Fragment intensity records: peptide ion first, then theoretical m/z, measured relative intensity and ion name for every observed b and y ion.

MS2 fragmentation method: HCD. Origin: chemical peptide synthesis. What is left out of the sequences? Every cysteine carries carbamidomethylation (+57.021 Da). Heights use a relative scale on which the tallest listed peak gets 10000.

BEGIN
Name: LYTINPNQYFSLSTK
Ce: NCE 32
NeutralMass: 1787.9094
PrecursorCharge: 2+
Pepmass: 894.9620
#MZ	Rel. Int.	Ion
1184.595	10000	y10
1298.638	4700	y11
378.202	4299	b3
277.155	3899	b2
535.309	1899	y5
682.377	1899	y6
592.801	1700	y10^2+
845.440	1700	y7
335.193	1500	y3
973.499	1000	y8
1087.542	1000	y9
1411.722	900	y12
1512.769	800	y13
448.277	600	y4
649.822	600	y11^2+
248.160	500	y2
147.113	300	y1
605.329	300	b5
491.286	100	b4
END

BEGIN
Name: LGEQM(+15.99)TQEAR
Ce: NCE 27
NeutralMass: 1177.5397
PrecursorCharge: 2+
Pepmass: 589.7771
#MZ	Rel. Int.	Ion
604.305	10000	y5
751.340	8799	y6
246.156	6001	y2
440.203	6001	y7^2+
879.399	6001	y7
533.235	5601	y9^2+
375.199	4800	y3
503.257	4800	y4
1065.463	4800	y9
171.113	3201	b2
300.155	3201	b3
428.214	2800	b4
504.724	2800	y8^2+
175.119	2400	y1
575.249	1600	b5
1008.441	1600	y8
933.398	1200	b8
804.356	800	b7
676.297	400	b6
1004.435	400	b9
END

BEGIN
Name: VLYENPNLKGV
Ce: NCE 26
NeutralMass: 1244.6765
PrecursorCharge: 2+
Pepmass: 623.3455
#MZ	Rel. Int.	Ion
1033.531	10000	y9
213.160	6499	b2
627.382	5801	y6
741.425	4199	y7
870.468	3501	y8
517.269	3301	y9^2+
303.203	2200	y3
376.223	1300	b3
573.811	1100	y10^2+
1146.615	1100	y10
505.266	900	b4
619.309	900	b5
175.108	800	y2
943.488	800	b8
416.287	600	y4
371.216	300	y7^2+
530.330	300	y5
564.806	300	b10^2+
830.404	300	b7
1128.605	200	b10
118.086	100	y1
END

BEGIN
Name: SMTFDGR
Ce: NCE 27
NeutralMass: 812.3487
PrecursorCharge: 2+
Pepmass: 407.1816
#MZ	Rel. Int.	Ion
595.283	10000	y5
232.140	3401	y2
494.236	2500	y4
219.080	1700	b2
347.167	1600	y3
320.127	400	b3
175.119	300	y1
298.145	300	y5^2+
247.622	200	y4^2+
726.324	200	y6
END

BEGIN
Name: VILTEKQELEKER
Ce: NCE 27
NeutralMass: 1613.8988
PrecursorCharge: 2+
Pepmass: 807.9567
#MZ	Rel. Int.	Ion
701.880	10000	y11^2+
931.484	6602	y7
645.338	5498	y10^2+
213.160	5200	b2
1289.670	4199	y10
432.257	4099	y3
175.119	3601	y1
1059.579	3401	y8
758.422	3301	y12^2+
1402.754	3201	y11
1188.622	2300	y9
326.244	2000	b3
803.426	2000	y6
556.334	1200	b5
594.815	1000	y9^2+
1183.657	1000	b10
END

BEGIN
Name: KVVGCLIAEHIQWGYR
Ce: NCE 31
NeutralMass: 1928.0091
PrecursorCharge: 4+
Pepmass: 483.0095
#MZ	Rel. Int.	Ion
580.286	10000	y9^2+
544.291	7002	b5
480.246	6401	y7^2+
581.283	5498	y4
709.342	5498	y5
657.375	5298	b6
636.828	5200	y10^2+
822.426	3899	y6
395.204	1899	y3
959.485	1300	y7
175.119	1200	y1
544.767	1200	y8^2+
610.845	1100	b11^2+
693.370	800	y11^2+
384.261	600	b4
327.239	500	b3
272.649	400	b5^2+
1088.527	400	y8
1159.564	400	y9
228.171	200	b2
338.182	200	y2
END

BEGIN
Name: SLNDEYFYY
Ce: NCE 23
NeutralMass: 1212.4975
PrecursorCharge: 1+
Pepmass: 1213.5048
#MZ	Rel. Int.	Ion
869.368	10000	b7
722.299	8501	b6
1032.431	7700	b8
559.236	4099	b5
655.276	2100	y4
345.145	1600	y2
430.193	1600	b4
492.213	600	y3
1013.389	500	y7
315.166	400	b3
784.319	300	y5
201.123	200	b2
899.346	200	y6
END

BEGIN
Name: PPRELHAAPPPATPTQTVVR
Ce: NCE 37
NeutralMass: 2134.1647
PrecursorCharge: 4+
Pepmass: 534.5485
#MZ	Rel. Int.	Ion
436.741	10000	b8^2+
872.474	5400	b8
800.462	5000	y7
485.267	4700	b9^2+
703.410	3301	y6
401.222	2700	b7^2+
602.362	2700	y5
365.703	2100	b6^2+
474.303	2100	y4
400.735	1899	y7^2+
533.793	1899	b10^2+
175.119	1300	y1
617.838	1000	b12^2+
323.847	800	b9^3+
730.399	800	b6
195.113	700	b2
291.496	700	b8^3+
352.208	600	y6^2+
373.256	600	y3
535.304	600	y10^2+
593.341	500	b5
274.187	400	y2
582.320	400	b11^2+
969.526	400	b9
480.257	300	b4
668.362	300	b13^2+
901.510	300	y8
451.259	200	y8^2+
412.228	100	b12^3+
828.465	100	y16^2+
972.547	100	y9
END

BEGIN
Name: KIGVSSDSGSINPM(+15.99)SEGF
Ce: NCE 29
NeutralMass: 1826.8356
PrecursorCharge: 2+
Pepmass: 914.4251
#MZ	Rel. Int.	Ion
1145.580	10000	b12
683.271	9399	y6
1031.537	3501	b11
797.313	1899	y7
918.453	1100	b10
687.367	1000	b7
223.108	800	y2
398.276	800	b4
621.820	800	b13^2+
166.086	600	y1
439.182	600	y4
573.293	600	b12^2+
695.338	600	b14^2+
738.854	500	b15^2+
803.375	500	b16^2+
831.421	500	b9
485.308	400	b5
586.218	400	y5
774.399	400	b8
1389.668	400	b14
352.150	300	y3
572.340	300	b6
831.886	300	b17^2+
242.186	200	b2
299.208	100	b3
1242.632	100	b13
END

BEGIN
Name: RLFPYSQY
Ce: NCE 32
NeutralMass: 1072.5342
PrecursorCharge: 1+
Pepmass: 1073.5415
#MZ	Rel. Int.	Ion
657.288	10000	y5
892.468	4199	b7
417.261	3799	b3
804.356	3601	y6
764.409	2100	b6
397.172	1899	y3
270.192	1500	b2
310.140	1500	y2
677.377	1200	b5
917.440	700	y7
END

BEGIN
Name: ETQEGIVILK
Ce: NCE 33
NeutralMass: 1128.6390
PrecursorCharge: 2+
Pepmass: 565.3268
#MZ	Rel. Int.	Ion
642.455	10000	y6
771.497	7700	y7
260.197	6899	y2
472.349	6401	y4
373.281	5801	y3
147.113	5098	y1
899.556	2400	y8
231.098	1100	b2
585.433	1000	y5
359.156	500	b3
870.457	400	b8
450.282	300	y8^2+
1000.604	300	y9
500.806	200	y9^2+
658.304	200	b6
757.373	200	b7
983.541	200	b9
END

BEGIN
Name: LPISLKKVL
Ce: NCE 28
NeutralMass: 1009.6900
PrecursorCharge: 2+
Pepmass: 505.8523
#MZ	Rel. Int.	Ion
449.310	10000	y8^2+
440.305	2400	b8^2+
211.144	1899	b2
687.476	1899	y6
800.560	1500	y7
897.613	800	y8
231.170	600	y2
400.784	600	y7^2+
132.102	400	y1
324.228	400	b3
359.265	400	y3
411.260	300	b4
487.360	300	y4
780.534	300	b7
879.603	300	b8
390.771	200	b7^2+
600.444	200	y5
652.439	200	b6
524.344	100	b5
END

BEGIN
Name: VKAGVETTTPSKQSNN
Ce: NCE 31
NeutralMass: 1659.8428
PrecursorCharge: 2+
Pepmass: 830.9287
#MZ	Rel. Int.	Ion
774.374	10000	y7
228.171	4299	b2
764.902	3701	b15^2+
887.483	3501	b9
1206.560	3201	y11
1077.517	2900	y10
356.229	2600	b4
875.422	2300	y8
1433.687	2300	y14
781.394	1899	y15^2+
1199.663	1899	b12
584.340	1801	b6
299.208	1700	b3
455.298	1700	b5
664.364	1700	b13^2+
976.469	1700	y9
786.436	1500	b8
334.136	1300	y3
247.104	1200	y2
685.388	1100	b7
1327.722	1100	b13
590.289	1000	y5
END